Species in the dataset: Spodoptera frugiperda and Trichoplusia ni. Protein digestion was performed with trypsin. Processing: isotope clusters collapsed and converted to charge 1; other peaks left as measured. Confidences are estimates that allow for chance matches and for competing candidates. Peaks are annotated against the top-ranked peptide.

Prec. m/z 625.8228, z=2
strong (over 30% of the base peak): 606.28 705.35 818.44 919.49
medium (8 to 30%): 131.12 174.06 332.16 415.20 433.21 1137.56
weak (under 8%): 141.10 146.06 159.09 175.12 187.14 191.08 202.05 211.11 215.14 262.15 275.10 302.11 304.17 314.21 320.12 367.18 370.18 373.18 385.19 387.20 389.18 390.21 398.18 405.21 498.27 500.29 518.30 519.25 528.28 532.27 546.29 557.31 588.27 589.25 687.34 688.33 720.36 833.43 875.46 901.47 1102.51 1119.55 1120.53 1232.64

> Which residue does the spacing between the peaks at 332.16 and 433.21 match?
The observed gap, 101.05, agrees with the residue mass of threonine (T), 101.05.

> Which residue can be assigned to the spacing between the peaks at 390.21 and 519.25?
The distance between the peaks is 129.04, which fits the residue mass of glutamate (E), 129.04.

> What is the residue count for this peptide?
The peptide has 10 residues.

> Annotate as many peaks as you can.
- imm. W, 159.09
- y1, 175.12
- internal TL-CO, 187.14
- internal TL, 215.14
- y2, 262.15
- internal W[Dioxidation]T-H2O, 302.11
- a2, 304.17
- internal TLV, 314.21
- internal W[Dioxidation]T, 320.12
- b2, 332.16
- y3-NH3, 373.18
- y3, 390.21
- a3, 405.21
- b3-H2O, 415.20
- b3, 433.21
- a4, 518.30
- y4, 519.25
- b4-H2O, 528.28
- b4, 546.29
- y5-H2O, 588.27
- y5-NH3, 589.25
- y5, 606.28
- y6-H2O, 687.34
- y6-NH3, 688.33
- y6, 705.35
- y7, 818.44
- y8-H2O, 901.47
- y8, 919.49
- y9-H2O, 1119.55
- y9-NH3, 1120.53
- y9, 1137.56

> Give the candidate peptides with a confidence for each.
LW[Dioxidation]TLVSEQSR, probable, 90%

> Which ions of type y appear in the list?
y1, y2, y3, y4, y5, y6, y7, y8 and y9.